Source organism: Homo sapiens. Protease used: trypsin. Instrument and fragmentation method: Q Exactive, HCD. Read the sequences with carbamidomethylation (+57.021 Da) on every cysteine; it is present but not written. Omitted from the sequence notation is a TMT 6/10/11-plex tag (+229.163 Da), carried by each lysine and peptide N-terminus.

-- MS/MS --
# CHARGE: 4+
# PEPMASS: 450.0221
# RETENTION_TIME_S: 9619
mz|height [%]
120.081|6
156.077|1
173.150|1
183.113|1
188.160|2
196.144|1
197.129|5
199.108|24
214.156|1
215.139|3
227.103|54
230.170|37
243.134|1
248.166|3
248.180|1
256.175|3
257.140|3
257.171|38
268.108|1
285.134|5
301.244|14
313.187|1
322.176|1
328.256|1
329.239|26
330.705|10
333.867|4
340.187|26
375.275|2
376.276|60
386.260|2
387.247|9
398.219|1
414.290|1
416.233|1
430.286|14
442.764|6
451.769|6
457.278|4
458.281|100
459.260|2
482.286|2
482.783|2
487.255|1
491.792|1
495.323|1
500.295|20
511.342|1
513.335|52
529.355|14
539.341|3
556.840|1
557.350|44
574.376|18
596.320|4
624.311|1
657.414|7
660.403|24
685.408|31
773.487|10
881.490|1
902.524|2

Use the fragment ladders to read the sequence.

The precursor, m/z 450.0221 with charge state 4+, has neutral mass 1796.059 Da.

The y ions, taken from the C-terminus, build up from water plus a proton (19.018):
y1 376.276: +357.258 = K(+229.16)
y2 513.335: +137.059 = H
y3 660.403: +147.068 = F
y4 773.487: +113.084 = L/I
y5 902.524: +129.037 = E
Difference between MH+ and the last y ion: 894.54 = a stretch that the mass alone does not identify

b series, N-terminal residue first, counted from a proton (1.007):
b1 329.239: +328.232 = V with the terminal +229.16
b2 458.281: +129.042 = E
b3 557.350: +99.069 = V
b4 685.408: +128.058 = Q

From b 685.408, y 902.524 and the neutral mass: 210.14 = tentatively L/I + P, order unknown

Combined: VEVQ[210.14 Da]ELFHK. These steps give only the mass of each gap. Mass does not tell L from I, so L stands for either.

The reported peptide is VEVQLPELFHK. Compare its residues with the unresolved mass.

210.14: LP, 210.137 by calculation
The whole peptide comes to 1796.060 Da, against 1796.059 measured.

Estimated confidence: 0.99
Annotation:
imm. F 120.081
PE-CO internal 199.108
EL-CO internal 215.139
PE internal 227.103
tag ion 230.170
EL internal 243.134
FH-CO internal 257.140
y_2(2+) 257.171
FH internal 285.134
a_1 301.244
LPE-H2O internal 322.176
b_1 329.239
y_3(2+) 330.705
y_6(3+) 333.867
LPE internal 340.187
y_1 376.276
y_4(2+) 387.247
LFH internal 398.219
a_2 430.286
y_5-H2O(2+) 442.764
y_5(2+) 451.769
b_2 458.281
PELF internal 487.255
y_2-H2O 495.323
y_6(2+) 500.295
y_2 513.335
a_3 529.355
b_3-H2O 539.341
y_7(2+) 556.840
b_3 557.350
PELFH internal 624.311
a_4 657.414
y_3 660.403
b_4 685.408
y_4 773.487
y_5 902.524